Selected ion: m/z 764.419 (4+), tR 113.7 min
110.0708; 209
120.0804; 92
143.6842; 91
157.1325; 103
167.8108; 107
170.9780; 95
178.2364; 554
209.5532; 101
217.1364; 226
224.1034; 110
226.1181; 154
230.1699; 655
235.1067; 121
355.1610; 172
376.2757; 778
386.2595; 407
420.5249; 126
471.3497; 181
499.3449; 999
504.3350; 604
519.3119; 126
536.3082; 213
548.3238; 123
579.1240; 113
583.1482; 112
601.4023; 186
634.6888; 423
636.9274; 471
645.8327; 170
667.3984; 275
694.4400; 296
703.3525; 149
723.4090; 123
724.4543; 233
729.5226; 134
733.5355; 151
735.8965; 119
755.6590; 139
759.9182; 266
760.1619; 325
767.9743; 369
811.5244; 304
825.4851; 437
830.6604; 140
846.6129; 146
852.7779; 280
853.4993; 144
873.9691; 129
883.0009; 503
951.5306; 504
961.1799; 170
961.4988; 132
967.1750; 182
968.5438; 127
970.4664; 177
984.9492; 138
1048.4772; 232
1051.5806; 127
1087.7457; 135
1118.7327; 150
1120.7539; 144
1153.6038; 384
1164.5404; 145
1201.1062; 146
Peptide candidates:
  [TMT6plex]-VGIPQENADHDDFDANQLLK[TMT6plex]K[TMT6plex] (confidence 99%)
Elemental formula: C126[13C]12H219N32[15N]3O42 | Explained intensity: 61% | Bond coverage: 16 of 20 | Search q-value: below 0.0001
Assigned peaks: 499.3449 is b3+; 376.2757 is y1+; 230.1699 is cleaved tag; 951.5306 is y12++; 883.0009 is y11++; 636.9274 is y7++; 825.4851 is y10++; 634.6888 is y12+++; 386.2595 is b2+; 1153.6038 is b9+; 767.9743 is y9++; 760.1619 is p-NH3++++; 694.4400 is y8++; 852.7779 is y18+++; 759.9182 is p-H2O++++; 724.4543 is b5+; 1048.4772 is b17++; 110.0708 is imm. H; 601.4023 is y6++; 471.3497 is a3+; 355.1610 is int PQE; 645.8327 is b10++; 226.1181 is int PQ; 733.5355 is y2+; 703.3525 is b11++; 846.6129 is y3+; 853.4993 is b6+; 1087.7457 is y5+; 120.0804 is imm. F

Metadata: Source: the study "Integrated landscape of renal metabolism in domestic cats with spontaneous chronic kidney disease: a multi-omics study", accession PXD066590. The sample originates from Felis catus. Conditions of this sample: material: kidney cortex. Cleavage enzyme: trypsin. The instrument in this experiment was Orbitrap Fusion Lumos.